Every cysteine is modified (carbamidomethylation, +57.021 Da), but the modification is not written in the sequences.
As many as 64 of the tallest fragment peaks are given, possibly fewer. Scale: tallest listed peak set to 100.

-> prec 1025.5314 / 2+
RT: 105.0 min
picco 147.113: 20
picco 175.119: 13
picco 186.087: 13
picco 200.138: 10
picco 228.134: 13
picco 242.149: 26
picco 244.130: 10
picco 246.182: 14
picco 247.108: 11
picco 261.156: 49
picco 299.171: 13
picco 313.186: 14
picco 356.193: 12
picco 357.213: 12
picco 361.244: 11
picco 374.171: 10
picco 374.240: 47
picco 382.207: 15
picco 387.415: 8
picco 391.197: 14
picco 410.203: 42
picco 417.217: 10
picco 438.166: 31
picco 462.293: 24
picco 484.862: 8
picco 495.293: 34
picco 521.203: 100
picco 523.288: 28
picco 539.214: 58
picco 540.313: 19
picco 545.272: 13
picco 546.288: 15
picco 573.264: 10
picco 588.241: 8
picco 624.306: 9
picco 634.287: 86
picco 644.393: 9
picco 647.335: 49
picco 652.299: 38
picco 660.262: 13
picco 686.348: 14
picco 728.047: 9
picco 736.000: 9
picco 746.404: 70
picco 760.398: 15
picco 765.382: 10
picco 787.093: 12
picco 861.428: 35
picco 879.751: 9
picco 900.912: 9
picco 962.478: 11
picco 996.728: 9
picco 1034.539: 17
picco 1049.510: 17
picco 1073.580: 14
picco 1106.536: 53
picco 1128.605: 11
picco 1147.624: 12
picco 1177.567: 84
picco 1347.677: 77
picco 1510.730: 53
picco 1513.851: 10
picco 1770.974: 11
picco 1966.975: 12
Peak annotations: 147.113 (y1 +K), 246.182 (y2 +V), 374.240 (y3 +Q), 546.288 (y5 +GD), 647.335 (y6 +T), 746.404 (y7 +V), 861.428 (y8 +N(deam)), 962.478 (y9 +T), 1049.510 (y10 +S), 1106.536 (y11 +G), 1177.567 (y12 +A), 1347.677 (y14 +GI), 1510.730 (y15 +Y), 242.149 (b3 +AGI), 313.186 (b4 +A), 540.313 (b6 +NL), 760.398 (b8 +YG), 357.213 (y3-NH3), 410.203 (b5-NH3), 523.288 (b6-NH3), 686.348 (b7-NH3), 186.087 (int. AN), 200.138 (int. NL-CO), 228.134 (int. NL), 299.171 (int. IAN), 356.193 (int. GIAN), 391.197 (int. NLY)
Ranked matches:
1) AGIANLYGIAGSTN(deam)VTGDQVK (confidence 99%)
Calculated mass: 2049.0378 Da; Mass error: +5.1 ppm; Intensity explained: 52%; From protein: Fructose-1,6-bisphosphatase 1 (fbp1b, A0A8C4GRA8); Position in protein: 52-72; Protein's organism: Dicentrarchus labrax; Precursor neutral mass: 2049.048 Da

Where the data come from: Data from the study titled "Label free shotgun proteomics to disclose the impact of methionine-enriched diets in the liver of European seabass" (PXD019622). The sample material stems from Dicentrarchus labrax. The digest was prepared with trypsin. The mass spectrometer used for acquisition was Q Exactive.